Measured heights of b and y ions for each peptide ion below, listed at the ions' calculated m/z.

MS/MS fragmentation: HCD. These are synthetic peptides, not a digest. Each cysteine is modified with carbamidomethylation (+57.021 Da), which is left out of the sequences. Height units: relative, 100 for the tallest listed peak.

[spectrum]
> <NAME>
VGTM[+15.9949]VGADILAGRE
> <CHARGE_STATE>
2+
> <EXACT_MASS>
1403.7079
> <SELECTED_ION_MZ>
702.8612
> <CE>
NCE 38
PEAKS
148.060 1 "y1"
157.097 13 "b2"
258.145 22 "b3"
304.162 3 "y2"
361.183 19 "y3"
405.180 22 "b4"
432.220 30 "y4"
500.775 1 "y10++"
504.249 2 "b5"
545.304 28 "y5"
561.270 1 "b6"
574.292 1 "y11++"
658.388 49 "y6"
747.334 1 "b8"
773.415 24 "y7"
844.452 17 "y8"
901.474 100 "y9"
1000.542 40 "y10"
1147.578 2 "y11"
1248.625 1 "y12"
1305.647 1 "y13"

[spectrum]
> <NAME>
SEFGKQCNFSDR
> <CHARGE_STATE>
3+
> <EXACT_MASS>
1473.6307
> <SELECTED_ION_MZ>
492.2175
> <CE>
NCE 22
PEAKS
175.119 1 "y1"
217.082 26 "b2"
262.627 1 "y4++"
290.146 1 "y2"
364.150 2 "b3"
377.178 5 "y3"
399.664 1 "y6++"
419.182 1 "b7++"
463.693 1 "y7++"
476.203 1 "b8++"
524.246 3 "y4"
527.740 3 "y8++"
549.737 1 "b9++"
556.251 22 "y9++"
629.785 100 "y10++"
638.289 2 "y5"
677.325 1 "b6"
694.307 2 "y11++"
798.320 1 "y6"
926.378 2 "y7"
951.399 1 "b8"

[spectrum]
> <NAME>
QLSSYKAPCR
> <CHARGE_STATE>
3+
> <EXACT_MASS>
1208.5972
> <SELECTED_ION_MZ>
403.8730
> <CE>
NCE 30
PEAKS
175.119 13 "y1"
216.605 25 "y3++"
242.150 3 "b2"
252.123 3 "y4++"
316.171 13 "y5++"
335.150 9 "y2"
397.703 12 "y6++"
432.202 100 "y3"
441.219 15 "y7++"
484.735 32 "y8++"
503.239 88 "y4"
541.277 5 "y9++"
631.334 29 "y5"
794.398 7 "y6"
881.430 3 "y7"

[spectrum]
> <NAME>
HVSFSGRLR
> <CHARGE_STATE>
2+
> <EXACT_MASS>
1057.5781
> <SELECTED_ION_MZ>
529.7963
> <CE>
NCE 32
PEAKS
175.119 44 "y1"
237.135 98 "b2"
288.203 5 "y2"
324.167 7 "b3"
368.217 1 "y6++"
386.198 1 "b7++"
411.733 10 "y7++"
442.741 3 "b8++"
461.267 17 "y8++"
471.235 2 "b4"
501.326 3 "y4"
558.267 2 "b5"
588.358 7 "y5"
735.426 9 "y6"
771.390 6 "b7"
822.458 100 "y7"
921.526 22 "y8"

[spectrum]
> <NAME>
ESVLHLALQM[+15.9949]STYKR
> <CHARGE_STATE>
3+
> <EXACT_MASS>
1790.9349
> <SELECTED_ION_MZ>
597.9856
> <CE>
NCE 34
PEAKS
175.119 40 "y1"
217.082 19 "b2"
233.642 2 "y3++"
284.166 6 "y4++"
303.214 13 "y2"
316.150 17 "b3"
327.682 10 "y5++"
375.711 2 "b7++"
401.200 12 "y6++"
429.234 1 "b4"
432.253 2 "b8++"
465.229 7 "y7++"
466.277 33 "y3"
496.282 2 "b9++"
521.771 14 "y8++"
557.290 14 "y9++"
566.293 21 "b5"
567.325 43 "y4"
613.832 28 "y10++"
654.357 100 "y5"
679.377 19 "b6"
682.361 49 "y11++"
738.903 18 "y12++"
750.414 39 "b7"
788.437 8 "y13++"
801.392 45 "y6"
831.953 5 "y14++"
863.499 23 "b8"
929.451 20 "y7"
991.557 9 "b9"
1042.535 10 "y8"
1113.572 22 "y9"
1226.656 9 "y10"

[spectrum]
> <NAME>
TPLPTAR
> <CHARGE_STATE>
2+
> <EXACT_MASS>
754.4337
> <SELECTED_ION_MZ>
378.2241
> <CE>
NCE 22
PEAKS
175.119 2 "y1"
199.108 21 "b2"
222.632 6 "y4++"
279.174 18 "y5++"
312.192 23 "b3"
327.700 48 "y6++"
347.204 4 "y3"
409.245 1 "b4"
444.257 100 "y4"
557.341 30 "y5"
654.393 8 "y6"

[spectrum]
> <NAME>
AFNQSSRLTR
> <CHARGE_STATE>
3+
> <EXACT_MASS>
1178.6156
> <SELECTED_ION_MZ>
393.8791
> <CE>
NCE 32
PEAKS
175.119 19 "y1"
219.113 5 "b2"
273.180 1 "y4++"
276.167 4 "y2"
316.696 3 "y5++"
333.156 1 "b3"
360.212 8 "y6++"
389.251 5 "y3"
424.241 15 "y7++"
481.262 100 "y8++"
554.797 27 "y9++"
719.416 1 "y6"

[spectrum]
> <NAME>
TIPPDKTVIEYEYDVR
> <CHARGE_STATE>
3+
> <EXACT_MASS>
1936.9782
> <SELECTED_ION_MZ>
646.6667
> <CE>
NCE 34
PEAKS
175.119 48 "y1"
195.111 8 "y3++"
215.139 39 "b2"
274.187 100 "y2"
552.278 21 "y4"
629.340 11 "b11++"
681.320 42 "y5"
844.384 34 "y6"
862.430 48 "y14++"
882.441 35 "b15++"
973.426 29 "y7"
1086.510 23 "y8"
1185.579 12 "y9"
1286.626 10 "y10"

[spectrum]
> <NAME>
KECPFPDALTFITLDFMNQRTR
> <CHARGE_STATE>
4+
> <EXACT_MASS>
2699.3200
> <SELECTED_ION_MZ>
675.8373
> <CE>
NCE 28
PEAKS
175.119 11 "y1"
418.175 8 "b3"
473.210 9 "b8++"
476.743 21 "y7++"
534.256 14 "y8++"
590.798 20 "y9++"
641.322 100 "y10++"
662.297 23 "b5"
680.351 10 "y17+++"
697.864 80 "y11++"
771.398 91 "y12++"
821.922 98 "y13++"
874.376 13 "b7"
878.464 21 "y14++"
913.983 13 "y15++"
945.413 27 "b8"
1020.023 9 "y17++"
1058.498 11 "b9"

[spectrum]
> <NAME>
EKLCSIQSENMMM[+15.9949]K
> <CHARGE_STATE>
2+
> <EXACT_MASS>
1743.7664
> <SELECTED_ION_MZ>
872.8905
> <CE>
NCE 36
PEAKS
147.113 47 "y1"
258.145 66 "b2"
294.148 50 "y2"
371.229 100 "b3"
425.189 48 "y3"
531.260 12 "b4"
556.229 16 "y4"
618.292 10 "b5"
670.272 29 "y5"
731.376 11 "b6"
886.347 52 "y7"
1014.405 15 "y8"
1214.521 28 "y10"
1374.552 10 "y11"

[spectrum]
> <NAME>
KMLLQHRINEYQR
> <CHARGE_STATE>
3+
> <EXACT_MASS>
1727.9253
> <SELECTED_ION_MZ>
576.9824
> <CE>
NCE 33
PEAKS
175.119 28 "y1"
260.143 3 "b2"
303.178 4 "y2"
373.227 3 "b3"
466.241 9 "y3"
489.759 4 "y7++"
558.289 18 "y8++"
622.318 25 "y9++"
632.353 4 "b10++"
678.860 41 "y10++"
709.326 3 "y5"
735.402 99 "y11++"
800.922 100 "y12++"
822.410 6 "y6"